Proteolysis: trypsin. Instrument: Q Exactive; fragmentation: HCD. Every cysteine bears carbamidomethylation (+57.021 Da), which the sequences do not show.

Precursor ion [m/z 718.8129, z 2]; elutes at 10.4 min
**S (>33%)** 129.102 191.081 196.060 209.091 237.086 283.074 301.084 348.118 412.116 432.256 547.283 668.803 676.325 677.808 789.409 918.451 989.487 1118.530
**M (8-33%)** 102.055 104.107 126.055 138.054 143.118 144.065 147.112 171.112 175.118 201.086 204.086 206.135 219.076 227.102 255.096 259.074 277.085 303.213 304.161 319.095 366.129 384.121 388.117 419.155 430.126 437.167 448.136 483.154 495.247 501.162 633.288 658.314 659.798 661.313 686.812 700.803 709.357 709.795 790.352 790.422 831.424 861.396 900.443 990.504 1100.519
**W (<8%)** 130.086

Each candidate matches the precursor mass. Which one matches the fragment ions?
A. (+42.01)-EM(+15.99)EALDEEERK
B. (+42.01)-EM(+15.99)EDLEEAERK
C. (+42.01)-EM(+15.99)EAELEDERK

The answer is C. Compare the matched b and y ions: 10 for A, 9 for B and 13 for C.

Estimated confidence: probable, 85%
Interpreted peaks: 102.055 (immonium E); 129.102 (y1-H2O); 130.086 (y1-NH3); 144.065 (a1); 147.112 (y1); 201.086 (int EA); 255.096 (b2-CH4SO); 259.074 (int M(+15.99)E-H2O); 277.085 (int M(+15.99)E); 301.084 (b2-H2O); 303.213 (y2); 319.095 (b2); 430.126 (b3-H2O); 432.256 (y3); 448.136 (b3); 495.247 (y8 2+); 501.162 (b4-H2O); 547.283 (y4); 633.288 (y10 2+); 658.314 (y5-H2O); 676.325 (y5); 686.812 (precursor-CH4SO 2+); 789.409 (y6); 900.443 (y7-H2O); 918.451 (y7); 989.487 (y8); 1100.519 (y9-H2O); 1118.530 (y9)